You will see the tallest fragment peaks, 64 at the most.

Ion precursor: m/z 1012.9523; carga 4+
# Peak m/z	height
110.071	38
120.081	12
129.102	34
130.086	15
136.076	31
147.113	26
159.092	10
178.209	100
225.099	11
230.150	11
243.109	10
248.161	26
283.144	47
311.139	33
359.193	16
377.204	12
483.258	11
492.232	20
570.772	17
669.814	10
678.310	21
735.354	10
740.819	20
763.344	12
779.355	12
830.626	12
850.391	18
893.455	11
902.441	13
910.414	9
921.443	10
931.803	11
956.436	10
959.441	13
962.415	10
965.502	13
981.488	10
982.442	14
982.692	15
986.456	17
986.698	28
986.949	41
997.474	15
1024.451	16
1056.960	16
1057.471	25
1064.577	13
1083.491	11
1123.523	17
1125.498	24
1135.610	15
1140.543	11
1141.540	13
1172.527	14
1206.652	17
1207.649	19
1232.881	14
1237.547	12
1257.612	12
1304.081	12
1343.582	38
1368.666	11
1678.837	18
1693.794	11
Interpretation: not identified
Neutral mass: 4047.780 Da

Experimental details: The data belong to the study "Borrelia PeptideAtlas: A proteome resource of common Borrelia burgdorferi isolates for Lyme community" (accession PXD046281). Sample: Borreliella burgdorferi. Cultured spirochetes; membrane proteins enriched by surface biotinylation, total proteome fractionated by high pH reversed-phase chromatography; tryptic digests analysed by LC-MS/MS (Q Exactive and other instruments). Recorded for this sample: run type: fraction series; strain: B31-5A4; extract: total proteome, high pH reversed-phase fractionation; fraction: fraction 7.